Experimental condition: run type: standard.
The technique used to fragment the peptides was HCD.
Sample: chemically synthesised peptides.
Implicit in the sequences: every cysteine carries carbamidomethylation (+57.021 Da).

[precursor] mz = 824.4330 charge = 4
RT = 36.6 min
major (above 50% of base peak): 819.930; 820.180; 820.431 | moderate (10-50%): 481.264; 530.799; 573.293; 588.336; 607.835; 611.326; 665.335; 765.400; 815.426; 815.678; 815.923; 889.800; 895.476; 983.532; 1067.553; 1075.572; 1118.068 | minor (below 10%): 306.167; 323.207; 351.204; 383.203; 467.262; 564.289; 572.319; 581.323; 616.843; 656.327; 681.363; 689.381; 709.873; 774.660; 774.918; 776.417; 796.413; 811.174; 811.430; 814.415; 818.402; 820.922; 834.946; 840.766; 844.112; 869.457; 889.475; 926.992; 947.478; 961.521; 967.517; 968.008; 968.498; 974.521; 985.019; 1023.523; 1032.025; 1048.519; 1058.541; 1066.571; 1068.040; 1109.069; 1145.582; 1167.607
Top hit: RASAGPAPGPVVTAEGLHPSLPSPTGNSTPLGSSK (99%)
Elemental formula: C142H232N42O48
Error: +0.8 ppm
Share of listed intensity explained: 81%
Cleavages seen: 17 of 34
Precursor neutral mass: 3293.703 Da
Order not fixed by the main ion series: R1-A7, P8-G9, P10-V11, L17-H18, P19-S20, P22-S23, G26-N27, P30-K35
Annotated peaks: {"parent-17(4+)": 820.180, "parent-17(4+) isotope": 820.431, "parent-18(4+)": 819.930, "b7": 611.326, "y12(2+)": 573.293, "b23(2+)": 1075.572, "b21(2+)": 983.532, "y28(3+)": 895.476, "y14(2+)": 665.335, "b12(2+)": 530.799, "y23(2+)": 1118.068, "b11(2+)": 481.264, "y6": 588.336, "b9": 765.400, "b14-18(2+)": 607.835, "y22(2+)": 1067.553, "b13(2+)": 581.323, "y21(2+)": 1032.025, "b23-18(2+)": 1066.571, "y10": 947.478, "y12-18(2+)": 564.289, "y24(2+)": 1167.607, "b18(2+)": 834.946, "y7": 689.381, "b11": 961.521, "b15(2+)": 681.363, "y26(3+)": 844.112, "y8": 776.417, "y12": 1145.582, "b28(3+)": 869.457, "b14(2+)": 616.843, "b13-18(2+)": 572.319, "b9(2+)": 383.203, "y14-18(2+)": 656.327, "b7(2+)": 306.167, "y11": 1048.519, "y23-18(2+)": 1109.069, "b21-18(2+)": 974.521, "y22-18(2+)": 1058.541, "b16(2+)": 709.873, "int(PGPV)": 351.204, "b20(2+)": 926.992}